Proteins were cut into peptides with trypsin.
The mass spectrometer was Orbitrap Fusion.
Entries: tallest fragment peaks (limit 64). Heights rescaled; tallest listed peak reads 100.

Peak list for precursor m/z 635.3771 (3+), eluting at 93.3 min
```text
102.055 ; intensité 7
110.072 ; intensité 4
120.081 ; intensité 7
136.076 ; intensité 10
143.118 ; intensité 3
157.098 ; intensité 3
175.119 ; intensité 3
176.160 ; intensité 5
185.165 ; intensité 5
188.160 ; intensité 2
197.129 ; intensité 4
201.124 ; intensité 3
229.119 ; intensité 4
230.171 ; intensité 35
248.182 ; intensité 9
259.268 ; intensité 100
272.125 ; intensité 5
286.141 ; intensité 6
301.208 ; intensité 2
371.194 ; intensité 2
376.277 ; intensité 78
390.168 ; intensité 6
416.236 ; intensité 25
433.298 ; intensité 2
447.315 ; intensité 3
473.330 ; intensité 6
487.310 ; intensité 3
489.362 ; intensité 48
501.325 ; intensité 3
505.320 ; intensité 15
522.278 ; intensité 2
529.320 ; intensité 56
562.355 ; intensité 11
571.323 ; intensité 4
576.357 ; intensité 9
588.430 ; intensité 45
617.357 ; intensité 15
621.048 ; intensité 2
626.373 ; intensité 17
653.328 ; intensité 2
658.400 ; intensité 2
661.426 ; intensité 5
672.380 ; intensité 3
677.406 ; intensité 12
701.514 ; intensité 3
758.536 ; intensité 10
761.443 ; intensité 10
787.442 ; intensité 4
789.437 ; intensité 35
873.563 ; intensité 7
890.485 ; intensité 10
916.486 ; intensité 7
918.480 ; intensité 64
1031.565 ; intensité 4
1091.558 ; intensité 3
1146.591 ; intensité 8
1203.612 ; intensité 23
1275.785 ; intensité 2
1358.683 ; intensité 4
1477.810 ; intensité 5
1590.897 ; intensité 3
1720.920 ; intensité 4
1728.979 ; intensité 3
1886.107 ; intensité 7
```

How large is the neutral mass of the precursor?
1903.109 Da. Working: subtract the proton mass 1.00728 from the m/z, then multiply by 3.

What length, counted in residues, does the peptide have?
Residue count: 13.

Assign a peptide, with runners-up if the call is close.
1. [TMT6plex]-ADLPYEIDGIVIK[TMT6plex], very high

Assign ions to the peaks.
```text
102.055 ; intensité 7 Imm-E
110.072 ; intensité 4 unknown
120.081 ; intensité 7 unknown
136.076 ; intensité 10 Imm-Y
143.118 ; intensité 3 unknown
157.098 ; intensité 3 unknown
175.119 ; intensité 3 unknown
176.160 ; intensité 5 unknown
185.165 ; intensité 5 unknown
188.160 ; intensité 2 unknown
197.129 ; intensité 4 unknown
201.124 ; intensité 3 internal DL-CO
229.119 ; intensité 4 internal DL
230.171 ; intensité 35 intact tag
248.182 ; intensité 9 unknown
259.268 ; intensité 100 unknown
272.125 ; intensité 5 unknown
286.141 ; intensité 6 internal IDG
301.208 ; intensité 2 b1
371.194 ; intensité 2 unknown
376.277 ; intensité 78 y1
390.168 ; intensité 6 internal PYE
416.236 ; intensité 25 b2
433.298 ; intensité 2 unknown
447.315 ; intensité 3 unknown
473.330 ; intensité 6 unknown
487.310 ; intensité 3 unknown
489.362 ; intensité 48 y2
501.325 ; intensité 3 a3
505.320 ; intensité 15 unknown
522.278 ; intensité 2 unknown
529.320 ; intensité 56 b3
562.355 ; intensité 11 unknown
571.323 ; intensité 4 unknown
576.357 ; intensité 9 unknown
588.430 ; intensité 45 y3
617.357 ; intensité 15 unknown
621.048 ; intensité 2 unknown
626.373 ; intensité 17 b4
653.328 ; intensité 2 unknown
658.400 ; intensité 2 unknown
661.426 ; intensité 5 unknown
672.380 ; intensité 3 unknown
677.406 ; intensité 12 unknown
701.514 ; intensité 3 y4
758.536 ; intensité 10 y5
761.443 ; intensité 10 a5
787.442 ; intensité 4 unknown
789.437 ; intensité 35 b5
873.563 ; intensité 7 y6
890.485 ; intensité 10 a6
916.486 ; intensité 7 unknown
918.480 ; intensité 64 b6
1031.565 ; intensité 4 b7
1091.558 ; intensité 3 unknown
1146.591 ; intensité 8 b8
1203.612 ; intensité 23 b9
1275.785 ; intensité 2 unknown
1358.683 ; intensité 4 unknown
1477.810 ; intensité 5 unknown
1590.897 ; intensité 3 unknown
1720.920 ; intensité 4 unknown
1728.979 ; intensité 3 unknown
1886.107 ; intensité 7 unknown
```

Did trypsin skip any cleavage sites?
None were missed.

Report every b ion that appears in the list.
b1, b2, b3, b4, b5, b6, b7, b8 and b9.

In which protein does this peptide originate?
DNA ligase (ligA, O31498), residues 274 to 286.

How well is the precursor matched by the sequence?
The calculated value is m/z 635.3763, and the resulting error is +1.2 ppm.